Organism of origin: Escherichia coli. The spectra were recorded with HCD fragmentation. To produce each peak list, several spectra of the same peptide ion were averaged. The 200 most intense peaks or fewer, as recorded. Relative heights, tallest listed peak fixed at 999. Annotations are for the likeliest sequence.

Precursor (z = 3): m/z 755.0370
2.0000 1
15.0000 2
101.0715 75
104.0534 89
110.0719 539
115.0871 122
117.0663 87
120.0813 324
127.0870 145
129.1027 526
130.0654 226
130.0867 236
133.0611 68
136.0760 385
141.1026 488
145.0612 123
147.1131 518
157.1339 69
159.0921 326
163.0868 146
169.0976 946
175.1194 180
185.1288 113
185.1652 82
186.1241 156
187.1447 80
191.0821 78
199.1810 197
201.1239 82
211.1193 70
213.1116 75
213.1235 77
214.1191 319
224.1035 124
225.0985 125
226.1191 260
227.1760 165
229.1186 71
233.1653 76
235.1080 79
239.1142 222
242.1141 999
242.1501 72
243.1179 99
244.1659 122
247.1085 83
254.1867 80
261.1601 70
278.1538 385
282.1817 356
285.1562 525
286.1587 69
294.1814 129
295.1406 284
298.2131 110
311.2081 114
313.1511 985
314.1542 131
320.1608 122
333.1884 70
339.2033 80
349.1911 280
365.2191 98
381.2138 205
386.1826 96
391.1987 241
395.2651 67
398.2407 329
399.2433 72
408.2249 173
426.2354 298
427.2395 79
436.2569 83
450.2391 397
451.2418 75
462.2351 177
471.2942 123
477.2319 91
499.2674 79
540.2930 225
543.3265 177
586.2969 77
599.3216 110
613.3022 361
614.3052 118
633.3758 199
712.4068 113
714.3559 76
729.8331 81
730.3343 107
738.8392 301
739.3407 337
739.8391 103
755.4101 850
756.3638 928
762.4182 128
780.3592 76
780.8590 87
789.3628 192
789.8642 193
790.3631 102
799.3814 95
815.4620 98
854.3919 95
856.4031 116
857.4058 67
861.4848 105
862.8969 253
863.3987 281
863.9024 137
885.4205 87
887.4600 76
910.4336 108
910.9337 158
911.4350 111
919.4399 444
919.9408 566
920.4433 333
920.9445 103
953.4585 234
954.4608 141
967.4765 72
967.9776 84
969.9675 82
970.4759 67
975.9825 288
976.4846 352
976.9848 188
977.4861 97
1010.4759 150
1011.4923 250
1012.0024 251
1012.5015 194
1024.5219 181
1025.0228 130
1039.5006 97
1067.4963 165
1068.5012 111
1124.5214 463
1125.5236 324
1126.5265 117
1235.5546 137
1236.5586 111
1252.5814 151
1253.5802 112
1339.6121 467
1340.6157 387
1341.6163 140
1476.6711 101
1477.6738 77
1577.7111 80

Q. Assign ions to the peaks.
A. b3 242.11; b4 313.15; int. PA 169.10; y17++ M+1 919.94; immonium H 110.07; y1-H2O 129.10; a4 285.16; y1 147.11; int. PA-CO 141.10; y13 1339.61; y11 1124.52; y17++ 919.44; y4 450.24; y13 M+1 1340.62; y2 278.15; immonium Y 136.08; y5 613.30; int. PAI 282.18; y18++ M+1 976.48; y14++ M+1 739.34; y17++ M+2 920.44; a5 398.24; immonium W 159.09; y11 M+1 1125.52; immonium F 120.08; a3 214.12; y14++ 738.84; b5 426.24; y18++ 975.98; b4-H2O 295.14; y16++ M+1 863.40; y3 349.19; int. GPA 226.12; y16++ 862.90; y1-NH3 130.09; y8 953.46; int. TH 239.11; int. IL-CO 199.18; y15++ M+1 789.86; y15++ 789.36; y18++ M+2 976.98; b5-H2O 408.22; int. IL 227.18; y10 1067.50; y17-NH3++ 910.93; y12 1252.58; y9 1010.48; y8 M+1 954.46; y13 M+2 1341.62; y12-NH3 1235.55; y16++ M+2 863.90; b4 M+1 314.15; int. HS 225.10; b3-H2O 224.10; b2 145.06; y5 M+1 614.31; y11 M+2 1126.53; y7 856.40; int. AI 185.13; y12 M+1 1253.58; y17-NH3++ M+1 911.44; y12-NH3 M+1 1236.56; y10 M+1 1068.50; int. AIL 298.21; y17-H2O++ 910.43; y14-H2O++ M+1 730.33; y17++ M+3 920.94; y14++ M+2 739.84; y15++ M+2 790.36; y14 1476.67; b3 M+1 243.12; y18++ M+3 977.49; int. FTH 386.18; y16-NH3++ 854.39; y6 799.38; y8++ 477.23; immonium M 104.05; y15-H2O++ M+1 780.86; a2 117.07; y18-NH3++ M+1 967.98; y14-H2O++ 729.83; y15 1577.71; int. GPAI 339.20; int. LFTH 499.27; b5 M+1 427.24; y14 M+1 1477.67; int. LF-CO 233.17; y15-H2O++ 780.36; y4 M+1 451.24; immonium Q 101.07; a5 M+1 399.24; y18-NH3++ 967.48; int. TH-CO 211.12; int. LF 261.16; int. AI-CO 157.13; a4 M+1 286.16; y7 M+1 857.41; int. PAIL 395.27

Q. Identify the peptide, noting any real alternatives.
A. SGPAILFTHSQGGGPGWYTAMK [0.99]

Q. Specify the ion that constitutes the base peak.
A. The peak at m/z 242.1141 is assigned to b3, which represents the first 3 residues (SGP), charge 1+.

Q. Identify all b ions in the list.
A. b2, b3, b4 and b5.